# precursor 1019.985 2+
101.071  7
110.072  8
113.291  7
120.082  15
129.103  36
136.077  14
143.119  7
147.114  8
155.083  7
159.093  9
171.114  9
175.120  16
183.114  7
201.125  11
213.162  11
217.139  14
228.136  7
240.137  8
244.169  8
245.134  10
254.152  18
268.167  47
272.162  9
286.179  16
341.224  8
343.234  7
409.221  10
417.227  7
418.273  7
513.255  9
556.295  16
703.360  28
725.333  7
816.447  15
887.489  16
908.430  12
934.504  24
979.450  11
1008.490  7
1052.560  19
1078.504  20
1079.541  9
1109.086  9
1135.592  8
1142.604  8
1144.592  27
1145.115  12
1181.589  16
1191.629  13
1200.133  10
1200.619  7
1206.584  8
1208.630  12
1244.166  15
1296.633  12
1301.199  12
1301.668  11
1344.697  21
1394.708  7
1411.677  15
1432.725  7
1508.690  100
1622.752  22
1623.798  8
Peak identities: {"imm F": 120.082, "imm Y": 136.077, "b2-H2O": 155.083, "y1": 175.120, "internal-LM-CO": 217.139, "internal-LM": 245.134, "b3-H2O": 268.167, "b3": 286.179, "y3": 409.221, "b4": 417.227, "b5-H2O": 513.255, "y4": 556.295, "y5": 703.360, "b7-H2O": 725.333, "y6": 816.447, "y7": 887.489, "y9": 1181.589, "y10": 1296.633, "y12": 1508.690, "y13": 1622.752}
Top candidate: ATLMNPDDYMALFFYAR (99%)
Chemical formula: C94H135N21O26S2 | Matched intensity: 44% | Bonds covered: 11 of 16 | Protein's organism: Nitratidesulfovibrio vulgaris | Observed mass: 2037.955 Da | Stretches of unproven order: A1-L3, P6-D7, Y9-M10, Y15-A16

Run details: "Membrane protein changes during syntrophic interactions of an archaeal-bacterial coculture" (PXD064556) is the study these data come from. Organisms in this study: Nitratidesulfovibrio vulgaris str. Hildenborough and Methanococcus maripaludis S2. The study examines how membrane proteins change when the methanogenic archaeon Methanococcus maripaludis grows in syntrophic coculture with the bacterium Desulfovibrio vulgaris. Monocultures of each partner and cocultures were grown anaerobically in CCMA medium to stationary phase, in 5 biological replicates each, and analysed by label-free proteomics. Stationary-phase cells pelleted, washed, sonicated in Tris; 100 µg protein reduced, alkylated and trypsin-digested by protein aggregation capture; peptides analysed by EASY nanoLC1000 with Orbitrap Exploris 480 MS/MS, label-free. Sample details: material: whole cells; medium: CCMA medium, anaerobic, 37 °C; time: stationary phase. Peptides were generated by digestion with trypsin. For these measurements the instrument was Orbitrap Exploris 480 and fragmentation was done by HCD.